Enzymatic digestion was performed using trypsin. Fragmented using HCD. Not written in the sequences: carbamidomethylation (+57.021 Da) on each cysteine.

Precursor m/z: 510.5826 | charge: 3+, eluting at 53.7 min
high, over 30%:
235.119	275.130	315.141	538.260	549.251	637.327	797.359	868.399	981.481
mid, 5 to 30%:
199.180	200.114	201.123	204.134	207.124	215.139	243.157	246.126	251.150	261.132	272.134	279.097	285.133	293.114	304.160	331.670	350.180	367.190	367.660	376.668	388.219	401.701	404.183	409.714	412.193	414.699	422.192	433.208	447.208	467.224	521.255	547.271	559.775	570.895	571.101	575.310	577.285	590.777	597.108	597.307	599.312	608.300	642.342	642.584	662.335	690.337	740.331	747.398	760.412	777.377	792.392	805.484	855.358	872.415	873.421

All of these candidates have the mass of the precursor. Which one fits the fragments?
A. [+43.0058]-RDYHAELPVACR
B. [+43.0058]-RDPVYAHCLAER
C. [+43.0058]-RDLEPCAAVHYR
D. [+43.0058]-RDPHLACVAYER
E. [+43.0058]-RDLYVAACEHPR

[+43.0058]-RDPHLACVAYER, choice D.

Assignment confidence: almost certain, 99%
Fragment ions: 304.160 [y_2], 467.224 [y_3], 538.260 [y_4], 637.327 [y_5], 797.359 [y_6], 868.399 [y_7], 981.481 [y_8], 559.775 [y_9++], 608.300 [y_10++], 200.114 [b_1], 315.141 [b_2], 412.193 [b_3], 549.251 [b_4], 275.130 [b_4++], 662.335 [b_5], 331.670 [b_5++], 367.190 [b_6++], 447.208 [b_7++], 521.255 [a_4], 207.124 [internal PH-CO], 235.119 [internal PH], 251.150 [internal HL], 293.114 [internal YE]